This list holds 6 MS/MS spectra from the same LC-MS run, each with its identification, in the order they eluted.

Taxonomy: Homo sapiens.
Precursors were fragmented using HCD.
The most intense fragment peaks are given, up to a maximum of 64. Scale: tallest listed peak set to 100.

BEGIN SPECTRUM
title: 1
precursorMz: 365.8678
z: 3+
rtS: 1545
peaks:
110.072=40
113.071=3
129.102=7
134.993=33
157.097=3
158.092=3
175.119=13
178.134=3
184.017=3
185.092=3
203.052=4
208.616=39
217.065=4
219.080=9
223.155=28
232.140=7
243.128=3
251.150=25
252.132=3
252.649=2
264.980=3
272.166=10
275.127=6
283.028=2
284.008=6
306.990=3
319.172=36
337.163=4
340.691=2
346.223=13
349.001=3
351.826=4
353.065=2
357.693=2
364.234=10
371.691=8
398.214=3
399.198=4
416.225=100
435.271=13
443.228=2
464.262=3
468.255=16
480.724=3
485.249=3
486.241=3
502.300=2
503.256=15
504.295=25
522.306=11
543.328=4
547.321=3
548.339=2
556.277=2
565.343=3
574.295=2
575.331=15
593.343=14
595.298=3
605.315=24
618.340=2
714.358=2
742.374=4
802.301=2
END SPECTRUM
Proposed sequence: HILASASPSGR
Reliability: 0.99
Runners-up: none
Modified residues: none
Molecular formula: C46H78N16O15
Theoretical neutral mass: 1094.5833 Da
Error: -1.5 ppm
From protein: Protein transport protein Sec31A (SEC31A, O94979)
Location: 182-192
Neutral mass: 1094.582 Da
Annotation:
110.072: imm(H)
157.097: internal-SP-CO
158.092: y1-NH3
175.119: y1
185.092: internal-SP
208.616: y4 2+
223.155: a2
232.140: y2
243.128: y5-H2O 2+
251.150: b2
252.132: y5 2+
252.649: b5-H2O 2+
319.172: y3
340.691: b7 2+
346.223: b3-H2O
364.234: b3
398.214: y4-H2O
399.198: y4-NH3
416.225: y4
435.271: b4
485.249: y5-H2O
503.256: y5
504.295: b5-H2O
522.306: b5
565.343: a6
574.295: y6
575.331: b6-H2O
593.343: b6
714.358: y8-H2O

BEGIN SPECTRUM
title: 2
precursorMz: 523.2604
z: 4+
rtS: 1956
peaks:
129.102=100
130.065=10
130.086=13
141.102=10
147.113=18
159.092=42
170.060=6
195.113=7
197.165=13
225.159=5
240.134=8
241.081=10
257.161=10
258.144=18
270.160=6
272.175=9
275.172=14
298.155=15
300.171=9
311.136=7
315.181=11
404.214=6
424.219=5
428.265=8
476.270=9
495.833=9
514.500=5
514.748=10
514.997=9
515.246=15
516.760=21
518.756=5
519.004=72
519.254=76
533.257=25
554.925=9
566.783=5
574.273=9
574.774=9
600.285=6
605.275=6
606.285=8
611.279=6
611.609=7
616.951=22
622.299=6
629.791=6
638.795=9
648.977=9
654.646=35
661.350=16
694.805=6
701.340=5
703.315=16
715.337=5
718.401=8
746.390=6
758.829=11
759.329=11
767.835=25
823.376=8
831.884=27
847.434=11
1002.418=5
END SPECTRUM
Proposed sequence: KLWKEEEDGQWKEEQK
Reliability: 0.99
Runners-up: none
Modified residues: none
Molecular formula: C93H140N24O31
Theoretical neutral mass: 2089.0116 Da
Error: +0.4 ppm
From protein: Protein SEC13 homolog (SEC13, P55735)
Location: 192-207
Neutral mass: 2089.012 Da
Annotation:
129.102: y1-H2O
130.086: y1-NH3
147.113: y1
159.092: imm(W)
225.159: b2-NH3
257.161: y2-H2O
258.144: y2-NH3
272.175: internal-LW-CO
275.172: y2
300.171: internal-LW
315.181: internal-WK
404.214: y3
424.219: y6 2+
428.265: b3
515.246: y4-H2O
516.760: y8 2+
518.756: p-H2O 4+
519.004: p-NH3 4+
519.254: p-NH3 4+ iso1
533.257: y4
554.925: y13 3+
574.273: y9 2+
574.774: y9 2+ iso1
616.951: y14 3+
622.299: b10 2+
629.791: y10-H2O 2+
638.795: y10 2+
654.646: y15 3+
661.350: y5
694.805: y11-NH3 2+
703.315: y11 2+
715.337: b11 2+
758.829: y12-H2O 2+
759.329: y12-NH3 2+
767.835: y12 2+
823.376: y13-NH3 2+
831.884: y13 2+
847.434: y6

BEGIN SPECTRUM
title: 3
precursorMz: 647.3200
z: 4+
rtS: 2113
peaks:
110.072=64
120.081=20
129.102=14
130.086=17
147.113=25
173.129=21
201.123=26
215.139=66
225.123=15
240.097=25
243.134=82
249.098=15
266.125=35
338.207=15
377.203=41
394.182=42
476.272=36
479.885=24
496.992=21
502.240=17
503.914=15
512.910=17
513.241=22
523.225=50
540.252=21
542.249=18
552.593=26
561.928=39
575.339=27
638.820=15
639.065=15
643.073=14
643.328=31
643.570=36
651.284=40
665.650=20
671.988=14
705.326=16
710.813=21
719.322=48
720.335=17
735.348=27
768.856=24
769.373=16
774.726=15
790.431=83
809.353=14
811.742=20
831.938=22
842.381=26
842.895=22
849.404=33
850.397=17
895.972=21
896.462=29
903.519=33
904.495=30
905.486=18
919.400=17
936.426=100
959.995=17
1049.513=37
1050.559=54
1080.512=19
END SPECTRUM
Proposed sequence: HQGAEQQQQQHHVFISQVVTEK
Reliability: 0.90
Runners-up: none
Modified residues: none
Molecular formula: C111H172N36O36
Theoretical neutral mass: 2585.2735 Da
Error: -8.7 ppm
From protein: Protein transport protein Sec31A (SEC31A, O94979)
Location: 415-436
Neutral mass: 2585.251 Da
Annotation:
110.072: imm(H)
120.081: imm(F)
129.102: y1-H2O
130.086: y1-NH3
147.113: y1
173.129: internal-IS-CO
201.123: internal-IS
249.098: b2-NH3
266.125: b2
377.203: y3
394.182: b4
476.272: y4
479.885: b12 3+
512.910: b13 3+
513.241: internal-QQQQ
523.225: b5
561.928: b14 3+
575.339: y5
643.073: p-NH3 4+
643.328: p-NH3 4+ iso1
651.284: b6
710.813: b12-NH3 2+
719.322: b12 2+
768.856: b13 2+
790.431: y7
831.938: y14-NH3 2+
895.972: y15-NH3 2+
903.519: y8
959.995: y16-NH3 2+

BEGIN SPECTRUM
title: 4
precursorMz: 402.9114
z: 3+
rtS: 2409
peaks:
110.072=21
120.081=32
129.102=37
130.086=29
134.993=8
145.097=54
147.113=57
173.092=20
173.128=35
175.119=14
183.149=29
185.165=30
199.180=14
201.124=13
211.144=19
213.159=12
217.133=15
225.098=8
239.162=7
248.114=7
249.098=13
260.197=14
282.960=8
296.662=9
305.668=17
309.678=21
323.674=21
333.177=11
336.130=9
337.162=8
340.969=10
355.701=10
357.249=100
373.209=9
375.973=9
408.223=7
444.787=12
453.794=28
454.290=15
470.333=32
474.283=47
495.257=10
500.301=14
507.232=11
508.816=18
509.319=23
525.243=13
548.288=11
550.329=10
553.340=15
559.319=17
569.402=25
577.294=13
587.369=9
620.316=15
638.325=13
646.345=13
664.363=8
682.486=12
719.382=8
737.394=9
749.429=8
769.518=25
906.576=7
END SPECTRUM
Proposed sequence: TAQHSIVLPLK
Reliability: 0.99
Runners-up: none
Modified residues: none
Molecular formula: C55H95N15O15
Theoretical neutral mass: 1205.7132 Da
Error: -0.7 ppm
From protein: Protein transport protein Sec31A (SEC31A, O94979)
Location: 374-384
Neutral mass: 1205.712 Da
Annotation:
110.072: imm(H)
129.102: y1-H2O
130.086: y1-NH3
145.097: a2
147.113: y1
173.092: b2
173.128: internal-SI-CO
183.149: internal-LP-CO
185.165: internal-IV-CO
201.124: internal-SI
211.144: internal-LP
213.159: internal-IV
225.098: internal-HS
260.197: y2
337.162: internal-AQH
357.249: y3
444.787: y8-H2O 2+
453.794: y8 2+
470.333: y4
507.232: b5-H2O
508.816: y9-H2O 2+
509.319: y9-H2O 2+ iso1
525.243: b5
553.340: y10 2+
569.402: y5
620.316: b6-H2O
638.325: b6
682.486: y6
719.382: b7-H2O
737.394: b7
769.518: y7
906.576: y8

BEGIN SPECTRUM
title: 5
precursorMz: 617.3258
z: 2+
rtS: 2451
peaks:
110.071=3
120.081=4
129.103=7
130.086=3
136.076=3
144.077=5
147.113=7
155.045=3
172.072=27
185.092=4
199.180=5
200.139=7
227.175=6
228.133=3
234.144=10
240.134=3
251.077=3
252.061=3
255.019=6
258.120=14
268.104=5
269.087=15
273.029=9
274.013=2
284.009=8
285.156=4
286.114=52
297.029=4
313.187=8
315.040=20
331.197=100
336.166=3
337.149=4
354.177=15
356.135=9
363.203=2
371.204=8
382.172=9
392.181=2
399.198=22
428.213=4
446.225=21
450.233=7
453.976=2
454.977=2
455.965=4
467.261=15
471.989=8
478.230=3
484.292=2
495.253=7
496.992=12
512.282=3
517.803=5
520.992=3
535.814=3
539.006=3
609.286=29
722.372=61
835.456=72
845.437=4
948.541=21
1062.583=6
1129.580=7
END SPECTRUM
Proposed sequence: NGNIILYDPSK
Reliability: 0.99
Runners-up: none
Modified residues: none
Molecular formula: C55H88N14O18
Theoretical neutral mass: 1232.6401 Da
Error: -2.5 ppm
From protein: Protein transport protein Sec31A (SEC31A, O94979)
Location: 95-105
Neutral mass: 1232.637 Da
Annotation:
129.103: y1-H2O
130.086: y1-NH3
136.076: imm(Y)
144.077: a2
147.113: y1
155.045: b2-NH3
172.072: b2
185.092: internal-PS
199.180: internal-II-CO
200.139: internal-NI-CO
227.175: internal-II
228.133: internal-NI
234.144: y2
258.120: a3
268.104: b3-H2O
269.087: b3-NH3
285.156: internal-GNI
286.114: b3
313.187: y3-H2O
331.197: y3
371.204: a4
382.172: b4-NH3
392.181: internal-LYD
399.198: b4
428.213: y4-H2O
446.225: y4
495.253: b5-NH3
512.282: b5
609.286: y5
722.372: y6
835.456: y7
948.541: y8
1062.583: y9

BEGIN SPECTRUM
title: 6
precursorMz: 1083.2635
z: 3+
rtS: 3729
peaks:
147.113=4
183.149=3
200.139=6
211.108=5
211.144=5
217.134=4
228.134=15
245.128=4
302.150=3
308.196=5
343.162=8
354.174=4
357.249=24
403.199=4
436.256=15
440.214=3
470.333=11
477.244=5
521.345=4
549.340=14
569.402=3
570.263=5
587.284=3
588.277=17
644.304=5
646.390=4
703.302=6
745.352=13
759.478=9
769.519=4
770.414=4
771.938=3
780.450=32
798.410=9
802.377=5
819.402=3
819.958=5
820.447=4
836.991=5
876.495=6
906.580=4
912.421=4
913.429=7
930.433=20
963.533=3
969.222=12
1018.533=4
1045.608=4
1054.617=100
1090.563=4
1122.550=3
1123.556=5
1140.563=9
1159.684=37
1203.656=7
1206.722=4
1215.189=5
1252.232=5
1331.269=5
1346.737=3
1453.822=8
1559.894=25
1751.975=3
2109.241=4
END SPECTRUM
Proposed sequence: NLDPFGTGQPLPPLQIPQQTAQHSIVLPLK
Reliability: 0.99
Runners-up: none
Modified residues: none
Molecular formula: C149H239N39O42
Theoretical neutral mass: 3246.7765 Da
Error: -2.4 ppm
From protein: Protein transport protein Sec31A (SEC31A, O94979)
Location: 355-384
Neutral mass: 3246.769 Da
Annotation:
147.113: y1
183.149: internal-PL-CO
200.139: a2
211.108: b2-NH3
211.144: internal-PL
217.134: internal-PF-CO
228.134: b2
245.128: internal-PF
302.150: internal-PFG
308.196: internal-PLP
343.162: b3
357.249: y3
403.199: internal-PFGT
436.256: internal-QPLP
440.214: b4
470.333: y4
549.340: internal-PPLQI
569.402: y5
587.284: b5
588.277: internal-PFGTGQ
644.304: b6
646.390: internal-PLPPLQ
745.352: b7
769.519: y7
771.938: y14-NH3 2+
780.450: y14 2+
802.377: b8
836.991: y15 2+
906.580: y8
912.421: b9-H2O
930.433: b9
969.222: y27 3+
1045.608: y19-H2O 2+
1054.617: y19 2+
1122.550: b11-H2O
1140.563: b11
1159.684: y21 2+
1206.722: y11
1252.232: y23 2+
1331.269: y25 2+
1559.894: y14